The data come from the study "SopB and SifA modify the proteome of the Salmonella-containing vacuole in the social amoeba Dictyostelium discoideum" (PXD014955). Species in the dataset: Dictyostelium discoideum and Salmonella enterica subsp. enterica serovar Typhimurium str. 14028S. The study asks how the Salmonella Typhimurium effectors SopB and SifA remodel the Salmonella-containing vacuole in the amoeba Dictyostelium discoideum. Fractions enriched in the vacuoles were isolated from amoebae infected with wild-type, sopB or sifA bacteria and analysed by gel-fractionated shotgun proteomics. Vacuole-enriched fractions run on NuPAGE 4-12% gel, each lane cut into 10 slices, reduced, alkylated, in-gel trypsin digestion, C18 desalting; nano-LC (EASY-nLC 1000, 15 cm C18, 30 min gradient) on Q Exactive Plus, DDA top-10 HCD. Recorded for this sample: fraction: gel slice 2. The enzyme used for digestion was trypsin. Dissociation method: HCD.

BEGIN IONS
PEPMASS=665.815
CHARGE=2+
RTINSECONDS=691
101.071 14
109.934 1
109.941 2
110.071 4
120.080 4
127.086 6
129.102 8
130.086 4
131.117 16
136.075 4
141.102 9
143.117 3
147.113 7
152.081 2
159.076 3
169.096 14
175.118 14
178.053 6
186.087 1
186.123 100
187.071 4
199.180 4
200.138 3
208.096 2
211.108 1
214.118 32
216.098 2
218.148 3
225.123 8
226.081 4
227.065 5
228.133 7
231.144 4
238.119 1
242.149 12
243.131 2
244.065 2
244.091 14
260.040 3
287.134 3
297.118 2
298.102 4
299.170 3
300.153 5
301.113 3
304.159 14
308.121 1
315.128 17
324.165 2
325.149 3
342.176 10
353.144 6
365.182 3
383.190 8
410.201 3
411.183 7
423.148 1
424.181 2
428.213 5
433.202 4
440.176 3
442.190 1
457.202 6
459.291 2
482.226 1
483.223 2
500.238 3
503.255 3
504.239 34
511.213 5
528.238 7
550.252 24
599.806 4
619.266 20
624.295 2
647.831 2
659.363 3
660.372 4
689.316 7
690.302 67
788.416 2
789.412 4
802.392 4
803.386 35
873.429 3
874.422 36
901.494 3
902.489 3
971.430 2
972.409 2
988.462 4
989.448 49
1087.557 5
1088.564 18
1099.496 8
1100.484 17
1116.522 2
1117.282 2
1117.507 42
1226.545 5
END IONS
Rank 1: NVQDAIADAEQ(deam)R
Assignment confidence: 0.99
Alternative assignments: none
Chemical formula: C53H87N17O23 | Cleavages seen: 10 of 11 | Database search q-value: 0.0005 | Protein match: Keratin, type II cytoskeletal 2 epidermal (KRT2, P35908) | Neutral mass: 1329.615 Da | Stretches of unproven order: N1-V2
Ions assigned:
101.071  imm(Q)
159.076  DA-CO internal
175.118  y1
186.123  a2
187.071  DA internal
200.138  VQ-CO internal
214.118  b2
216.098  QD-CO internal
228.133  VQ internal
244.091  QD internal
287.134  y2-NH3
300.153  DAI internal
304.159  y2
315.128  QDA internal
324.165  b3-H2O
325.149  b3-NH3
342.176  b3
428.213  QDAI internal
433.202  y3
440.176  b4-NH3
457.202  b4
504.239  y4
511.213  b5-NH3
528.238  b5
550.252  y10-H2O^2
619.266  y5
624.295  b6-NH3
690.302  y6
803.386  y7
874.422  y8
971.430  y9-H2O
989.448  y9
1099.496  y10-H2O
1100.484  y10-NH3
1117.507  y10